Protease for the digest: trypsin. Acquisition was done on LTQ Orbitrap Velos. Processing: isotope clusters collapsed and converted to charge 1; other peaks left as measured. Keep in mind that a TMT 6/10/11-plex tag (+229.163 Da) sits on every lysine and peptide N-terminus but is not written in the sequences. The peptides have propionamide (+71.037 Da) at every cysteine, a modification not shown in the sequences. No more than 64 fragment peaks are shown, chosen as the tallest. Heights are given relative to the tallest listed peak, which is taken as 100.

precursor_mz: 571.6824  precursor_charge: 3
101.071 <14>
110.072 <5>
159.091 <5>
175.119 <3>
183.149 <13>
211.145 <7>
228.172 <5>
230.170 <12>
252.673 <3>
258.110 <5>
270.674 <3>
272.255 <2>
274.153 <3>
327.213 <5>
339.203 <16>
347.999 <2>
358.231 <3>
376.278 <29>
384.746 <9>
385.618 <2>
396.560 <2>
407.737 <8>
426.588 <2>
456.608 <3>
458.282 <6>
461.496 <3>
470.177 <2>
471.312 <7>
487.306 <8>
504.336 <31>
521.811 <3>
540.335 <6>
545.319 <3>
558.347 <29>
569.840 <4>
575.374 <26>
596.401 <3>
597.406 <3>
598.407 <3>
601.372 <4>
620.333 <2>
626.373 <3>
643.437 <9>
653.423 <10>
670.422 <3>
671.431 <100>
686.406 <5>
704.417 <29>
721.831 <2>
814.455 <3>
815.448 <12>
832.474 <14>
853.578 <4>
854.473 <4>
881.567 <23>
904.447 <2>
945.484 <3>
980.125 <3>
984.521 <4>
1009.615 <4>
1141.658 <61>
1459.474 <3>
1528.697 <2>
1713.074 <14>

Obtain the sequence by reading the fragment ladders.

Precursor m/z = 571.6824, charge = 3+, neutral mass = 1712.025 Da.

Reading the y ions from the C-terminus, with water plus a proton (19.018) as the start:
y1 376.278: +357.260 = K(+229.16)
y2 504.336: +128.058 = Q
y3 575.374: +71.038 = A
y4 704.417: +129.043 = E
y5 832.474: +128.057 = Q
Subtract the last y ion from the whole peptide (MH+): 880.56 = an unassigned stretch

b series | from N-terminus | start H+ (1.007):
b1 358.231: +357.224 = Q with the terminal +229.16
b2 471.312: +113.081 = L/I
b3 558.347: +87.035 = S
b4 671.431: +113.084 = L/I
b6 881.567: +210.136 = a gap that may be L/I + P (this step gives no order)

Putting the steps together: QLSL[210.136]QEAQK. This is not a full sequence. Leu and Ile weigh the same, so both are written L.

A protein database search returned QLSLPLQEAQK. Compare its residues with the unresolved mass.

- PL: calculated 210.137, observed 210.136
Calculated mass 1712.024 Da; observed 1712.025 Da.

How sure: almost certain, 99%
Peak labels:
b4	671.431
y2	504.336
y4	704.417
y1	376.278
b3	558.347
y3	575.374
b6	881.567
int PLQ	339.203
imm. Q	101.071
y5	832.474
int LP-CO	183.149
y5-NH3	815.448
whole tag	230.170
b4-H2O	653.423
a4	643.437
y5-H2O^2	407.737
y2-NH3	487.306
int LP	211.145
b2	471.312
b3-H2O	540.335
int QE	258.110
y4-H2O	686.406
y8-NH3^2	569.840
a6	853.578
b1	358.231
y2^2	252.673
y7^2	521.811